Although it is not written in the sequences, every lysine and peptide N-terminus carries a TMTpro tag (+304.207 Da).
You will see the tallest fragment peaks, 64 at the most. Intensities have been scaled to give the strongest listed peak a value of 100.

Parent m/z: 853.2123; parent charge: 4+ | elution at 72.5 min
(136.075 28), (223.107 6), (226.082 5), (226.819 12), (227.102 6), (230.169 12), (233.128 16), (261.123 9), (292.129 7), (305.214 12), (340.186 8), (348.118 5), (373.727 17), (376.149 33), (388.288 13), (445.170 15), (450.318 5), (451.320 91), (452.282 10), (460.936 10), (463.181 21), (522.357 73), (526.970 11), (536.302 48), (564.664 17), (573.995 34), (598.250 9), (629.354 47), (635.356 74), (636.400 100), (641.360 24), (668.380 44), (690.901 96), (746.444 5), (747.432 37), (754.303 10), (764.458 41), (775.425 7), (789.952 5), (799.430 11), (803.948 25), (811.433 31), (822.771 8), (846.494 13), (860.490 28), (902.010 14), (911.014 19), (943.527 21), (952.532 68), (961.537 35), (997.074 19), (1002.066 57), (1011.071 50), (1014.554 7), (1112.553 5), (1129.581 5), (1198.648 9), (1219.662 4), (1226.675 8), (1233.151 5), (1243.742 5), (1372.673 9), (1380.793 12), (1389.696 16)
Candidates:
* FIMDKHPEITTVPYDSYQNAK	near certain
Chemical formula: C137[13C]21H244N30[15N]6O44S
Monoisotopic mass: 3408.8209 Da
Error: -0.3 ppm
Share of listed intensity explained: 75%
Bond coverage: 15 of 20
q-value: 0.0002
Order taken from the database: I2-D4, P7-E8, P13-Y14, S16-Y17
Explained peaks: 636.40 -> y3, 690.90 -> b6²⁺, 451.32 -> y1, 522.36 -> y2, 952.53 -> b11-H2O²⁺, 1002.07 -> b12-H2O²⁺, 1011.07 -> b12²⁺, 536.30 -> b8³⁺, 764.46 -> y4, 747.43 -> y4-NH3, 961.54 -> b11²⁺, 574.00 -> b9³⁺, 376.15 -> PYD internal, 811.43 -> b4, 860.49 -> b9²⁺, 136.08 -> imm. Y, 803.95 -> b8²⁺, 641.36 -> b11³⁺, 463.18 -> PYDS internal, 911.01 -> b10²⁺, 233.13 -> PY-CO internal, 1389.70 -> y9, 902.01 -> b10-H2O²⁺, 1380.79 -> b6, 305.21 -> cleaved tag, 799.43 -> b15³⁺, 460.94 -> b6³⁺, 754.30 -> PYDSYQ internal, 452.28 -> b1, 1198.65 -> b15²⁺, 261.12 -> PY internal, 1372.67 -> y9-NH3, 340.19 -> PEI internal, 292.13 -> YQ internal, 1014.55 -> y6, 227.10 -> PE internal, 746.44 -> y4-H2O, 1129.58 -> y7, 1233.15 -> b16-H2O²⁺, 1112.55 -> y7-NH3, 1243.74 -> b5

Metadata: Enzymatic digestion was performed using trypsin. The instrument in this experiment was Orbitrap Fusion Lumos.